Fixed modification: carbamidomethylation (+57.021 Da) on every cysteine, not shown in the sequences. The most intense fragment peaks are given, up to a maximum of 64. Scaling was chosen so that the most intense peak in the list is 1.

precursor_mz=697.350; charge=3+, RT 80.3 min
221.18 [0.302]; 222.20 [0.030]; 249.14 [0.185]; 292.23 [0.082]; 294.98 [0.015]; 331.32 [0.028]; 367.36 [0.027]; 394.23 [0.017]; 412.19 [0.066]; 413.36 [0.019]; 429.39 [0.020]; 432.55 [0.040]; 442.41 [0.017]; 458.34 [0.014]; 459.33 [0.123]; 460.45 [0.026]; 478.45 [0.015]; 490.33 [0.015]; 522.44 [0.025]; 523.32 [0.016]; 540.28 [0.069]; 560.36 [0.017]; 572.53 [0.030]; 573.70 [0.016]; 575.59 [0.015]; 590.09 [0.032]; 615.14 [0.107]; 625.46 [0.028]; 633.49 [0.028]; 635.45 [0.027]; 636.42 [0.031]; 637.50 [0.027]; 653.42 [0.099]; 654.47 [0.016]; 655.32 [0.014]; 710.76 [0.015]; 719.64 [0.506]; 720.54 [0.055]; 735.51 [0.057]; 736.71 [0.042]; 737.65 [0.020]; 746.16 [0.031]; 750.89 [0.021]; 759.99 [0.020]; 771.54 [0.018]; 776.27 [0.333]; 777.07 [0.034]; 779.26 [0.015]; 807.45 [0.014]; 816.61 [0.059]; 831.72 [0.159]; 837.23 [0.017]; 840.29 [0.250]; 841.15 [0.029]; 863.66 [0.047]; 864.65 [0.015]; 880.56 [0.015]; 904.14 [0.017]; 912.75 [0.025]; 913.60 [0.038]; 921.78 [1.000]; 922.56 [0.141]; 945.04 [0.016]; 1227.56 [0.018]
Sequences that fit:
* TFYQIGDSWEKYLQGVR - 99%
PTMs: none; Calculated monoisotopic mass: 2089.0269 Da; Intensity explained: 79%; Cleavages seen: 11 of 16; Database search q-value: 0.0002; Residues whose order the peaks leave open: T1-F2, G6-D7, W9-E10, G15-R17
Peak labels: 921.78 [y15^2+], 719.64 [y12^2+], 776.27 [y13^2+], 221.18 [a2], 840.29 [y14^2+], 249.14 [b2], 831.72 [y14-17^2+], 459.33 [y4], 615.14 [y15^3+], 653.42 [b5], 540.28 [b4], 412.19 [b3], 816.61 [b13^2+], 735.51 [y6], 863.66 [y7], 432.55 [y7^2+], 590.09 [y9^2+], 636.42 [b5-17], 572.53 [y5], 331.32 [y3], 633.49 [y10^2+], 635.45 [b5-18], 460.45 [y4 isotope], 750.89 [b12-18^2+], 413.36 [b3 isotope], 1227.56 [b10], 654.47 [b5 isotope], 864.65 [y7 isotope]

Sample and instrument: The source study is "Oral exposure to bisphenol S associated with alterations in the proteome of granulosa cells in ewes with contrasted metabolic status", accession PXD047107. The material is from Ovis aries. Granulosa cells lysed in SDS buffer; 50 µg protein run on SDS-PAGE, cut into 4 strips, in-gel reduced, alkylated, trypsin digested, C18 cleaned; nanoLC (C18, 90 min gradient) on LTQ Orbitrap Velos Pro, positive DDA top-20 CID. The sample: strain: Ile-de-France; material: granulosa cells from preovulatory follicles; fraction: gel band 1. The digestion used trypsin. The spectra were recorded on LTQ Orbitrap Velos. Fragment tolerance: 0.5 m/z.